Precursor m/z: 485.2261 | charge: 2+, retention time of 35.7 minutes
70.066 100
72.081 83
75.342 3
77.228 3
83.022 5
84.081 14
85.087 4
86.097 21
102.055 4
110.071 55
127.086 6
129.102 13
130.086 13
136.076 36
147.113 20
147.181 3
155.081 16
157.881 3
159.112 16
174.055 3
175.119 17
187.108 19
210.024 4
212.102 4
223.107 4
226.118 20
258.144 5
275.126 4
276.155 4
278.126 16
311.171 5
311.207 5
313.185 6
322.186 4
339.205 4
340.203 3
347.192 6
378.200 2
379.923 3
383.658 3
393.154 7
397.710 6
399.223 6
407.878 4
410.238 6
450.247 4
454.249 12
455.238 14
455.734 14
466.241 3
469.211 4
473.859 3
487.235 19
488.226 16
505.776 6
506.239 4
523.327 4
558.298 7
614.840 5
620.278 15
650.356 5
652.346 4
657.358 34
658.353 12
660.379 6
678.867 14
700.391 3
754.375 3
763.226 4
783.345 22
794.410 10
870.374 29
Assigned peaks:
- 175.119: y1+ +R
- 278.126: y2+ +C
- 393.154: y3+ +D
- 506.239: y4+ +L
- 620.278: y5+ +N
- 783.345: y6+ +Y
- 870.374: y7+ +S
- 187.108: b2+ +VS
- 488.226: y4-H2O+
- 383.658: y6-NH3++
- 159.112: a2+
- 72.081: immonium V
- 86.097: immonium L/I
- 136.076: immonium Y
Assignment: VSYNLDCR
Assignment confidence: 99%
Alternatives: none found
Modifications: none
Monoisotopic mass: 968.4386 Da
Error: -0.9 ppm
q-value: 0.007
Taxon: Synechocystis sp.

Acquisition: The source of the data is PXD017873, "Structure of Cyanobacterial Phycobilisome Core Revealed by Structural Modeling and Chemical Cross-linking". Taxonomy: Synechocystis sp. PCC 6803 substr. GT-S. Conditions of this sample: treatment: BS3 chemical cross-linking. The sample was digested using trypsin. The measurements were made on Q Exactive HF.